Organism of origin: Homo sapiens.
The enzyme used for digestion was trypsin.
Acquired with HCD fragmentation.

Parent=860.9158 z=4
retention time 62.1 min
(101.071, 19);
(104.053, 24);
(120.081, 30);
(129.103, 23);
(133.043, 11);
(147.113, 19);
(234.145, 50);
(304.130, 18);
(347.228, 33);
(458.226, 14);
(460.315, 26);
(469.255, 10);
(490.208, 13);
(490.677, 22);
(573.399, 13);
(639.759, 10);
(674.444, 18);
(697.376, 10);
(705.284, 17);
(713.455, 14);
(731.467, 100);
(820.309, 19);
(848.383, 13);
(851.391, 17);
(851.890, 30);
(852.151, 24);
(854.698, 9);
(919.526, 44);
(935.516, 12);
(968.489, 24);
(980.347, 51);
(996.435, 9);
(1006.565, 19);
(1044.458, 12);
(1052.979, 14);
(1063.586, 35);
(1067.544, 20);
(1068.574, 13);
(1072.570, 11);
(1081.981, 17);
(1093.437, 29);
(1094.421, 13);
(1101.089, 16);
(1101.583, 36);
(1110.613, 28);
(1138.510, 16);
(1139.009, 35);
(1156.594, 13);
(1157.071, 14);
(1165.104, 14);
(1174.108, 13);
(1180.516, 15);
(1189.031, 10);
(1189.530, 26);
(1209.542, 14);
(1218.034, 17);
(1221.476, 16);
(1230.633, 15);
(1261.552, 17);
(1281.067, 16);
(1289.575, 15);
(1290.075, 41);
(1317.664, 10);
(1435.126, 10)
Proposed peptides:
- KEAESC[Carbamidomethyl]DC[Carbamidomethyl]LQGFQLTHSLGGGTGSGMGTLLLSK selected as M+1, probability 90%
Formula: C143H235N41O51S3
Cleavages seen: 21 of 32
Neutral mass: 3439.634 Da (M+1 peak)
Residues whose order the peaks leave open: K1-E4, S5-C6, F12-S17
Peak labels: 147.113 [y1]; 234.145 [y2]; 347.228 [y3]; 460.315 [y4]; 573.399 [y5]; 674.444 [y6]; 731.467 [y7]; 919.526 [y9]; 1006.565 [y10]; 1063.586 [y11]; 1174.108 [y24^2]; 458.226 [b4]; 705.284 [b6]; 820.309 [b7]; 980.347 [b8]; 490.677 [b8^2]; 1093.437 [b9]; 1221.476 [b10]; 639.759 [b11^2]; 996.435 [b17^2]; 1052.979 [b18^2]; 1138.510 [b21^2]; 1189.031 [b22^2]; 1289.575 [b25^2]; 129.103 [y1-H2O]; 713.455 [y7-H2O]; 1072.570 [y22-H2O^2]; 1101.089 [y23-H2O^2]; 1165.104 [y24-H2O^2]; 1044.458 [b18-NH3^2]; 1180.516 [b22-NH3^2]; 1281.067 [b25-NH3^2]; 101.071 [Q immonium]; 104.053 [M immonium]; 120.081 [F immonium]; 133.043 [C(cam) immonium]; 1101.583 [y23-H2O^2 iso1]; 1139.009 [b21^2 iso1]; 1189.530 [b22^2 iso1]; 1290.075 [b25^2 iso1]